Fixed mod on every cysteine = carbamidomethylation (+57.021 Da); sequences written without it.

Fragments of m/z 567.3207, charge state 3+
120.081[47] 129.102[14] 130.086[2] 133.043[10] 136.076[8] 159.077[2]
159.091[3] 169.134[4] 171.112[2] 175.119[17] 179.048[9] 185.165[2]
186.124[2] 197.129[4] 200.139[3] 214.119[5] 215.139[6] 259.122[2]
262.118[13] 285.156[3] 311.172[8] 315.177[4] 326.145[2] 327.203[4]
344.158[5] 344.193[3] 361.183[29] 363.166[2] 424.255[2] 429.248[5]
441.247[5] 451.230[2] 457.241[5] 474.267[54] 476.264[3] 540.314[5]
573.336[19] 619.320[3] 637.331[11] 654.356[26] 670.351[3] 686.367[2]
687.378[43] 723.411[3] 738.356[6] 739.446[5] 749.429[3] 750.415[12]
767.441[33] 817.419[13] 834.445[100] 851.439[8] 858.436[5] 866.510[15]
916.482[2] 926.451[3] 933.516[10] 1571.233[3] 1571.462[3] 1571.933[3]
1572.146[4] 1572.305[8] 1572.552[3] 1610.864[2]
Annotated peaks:
y1+ 175.119
y3+ 361.183
y4+ 474.267
y5+ 573.336
y6+ 687.378
y7+ 834.445
y8+ 933.516
b3+ 344.193
b4+ 441.247
b5+ 540.314
b6+ 654.356
b7+ 767.441
b8+ 866.510
y3-NH3+ 344.158
y4-NH3+ 457.241
y6-NH3+ 670.351
y7-NH3+ 817.419
y8-NH3+ 916.482
b6-NH3+ 637.331
b7-H2O+ 749.429
b7-NH3+ 750.415
a7+ 739.446
PV-CO internal 169.134
IG internal 171.112
VN-CO internal 186.124
PV internal 197.129
VN internal 214.119
FN internal 262.118
NPV internal 311.172
VNL internal 327.203
PVNL internal 424.255
imm. F 120.081
Candidate peptides:
  KTNPVNLVFNVIGER (0.99)
Modifications: none; Molecular formula: C76H126N22O22; Monoisotopic mass: 1698.9417 Da; Intensity explained: 79%; Cleavages seen: 11 of 14; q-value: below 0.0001; Precursor neutral mass: 1698.940 Da

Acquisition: Sample origin: Schistosoma mansoni. Recorded for this sample: material: esophageal fragment; time: adult, 45 days after mouse infection. Digest: trypsin.